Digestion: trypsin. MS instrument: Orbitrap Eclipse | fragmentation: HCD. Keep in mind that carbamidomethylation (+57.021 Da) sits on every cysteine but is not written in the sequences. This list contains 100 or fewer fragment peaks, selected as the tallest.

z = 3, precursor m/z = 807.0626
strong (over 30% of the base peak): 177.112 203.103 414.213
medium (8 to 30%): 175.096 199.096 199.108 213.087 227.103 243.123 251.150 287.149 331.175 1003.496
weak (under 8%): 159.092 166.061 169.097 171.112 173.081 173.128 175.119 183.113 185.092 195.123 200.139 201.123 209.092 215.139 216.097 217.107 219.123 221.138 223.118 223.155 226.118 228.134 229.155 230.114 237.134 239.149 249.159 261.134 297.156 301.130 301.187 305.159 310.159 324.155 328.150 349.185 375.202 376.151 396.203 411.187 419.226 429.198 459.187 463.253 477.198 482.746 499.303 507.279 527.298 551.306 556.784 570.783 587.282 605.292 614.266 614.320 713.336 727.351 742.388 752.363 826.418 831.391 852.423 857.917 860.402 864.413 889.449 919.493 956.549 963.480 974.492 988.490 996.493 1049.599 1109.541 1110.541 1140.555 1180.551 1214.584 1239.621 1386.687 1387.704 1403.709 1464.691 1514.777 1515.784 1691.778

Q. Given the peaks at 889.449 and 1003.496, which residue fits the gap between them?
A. With a residue mass of 114.043, asparagine (N) matches the gap of 114.047.

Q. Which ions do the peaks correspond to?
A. 185.09 is y2-H2O+ | 203.10 is y2+ | 249.16 is a2+ | 324.16 is int PEP | 328.15 is int TPE | 376.15 is int PDY | 396.20 is b3-H2O+ | 411.19 is y4-H2O+ | 414.21 is b3+ | 429.20 is y4+ | 477.20 is int PDYT | 499.30 is a4+ | 527.30 is b4+ | 570.78 is b9++ | 742.39 is b6+ | 889.45 is b7+ | 1003.50 is b8+ | 1140.56 is b9+ | 1180.55 is y10+ | 1239.62 is b10+ | 1386.69 is b11+ | 1514.78 is b12+ | 1515.78 is b12+ isotope

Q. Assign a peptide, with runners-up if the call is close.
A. LYHLSQFNHVFKPDYTPEPS
Posterior probability: 99%

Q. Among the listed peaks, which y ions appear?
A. y2, y4 and y10.

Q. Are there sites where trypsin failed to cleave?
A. None were missed.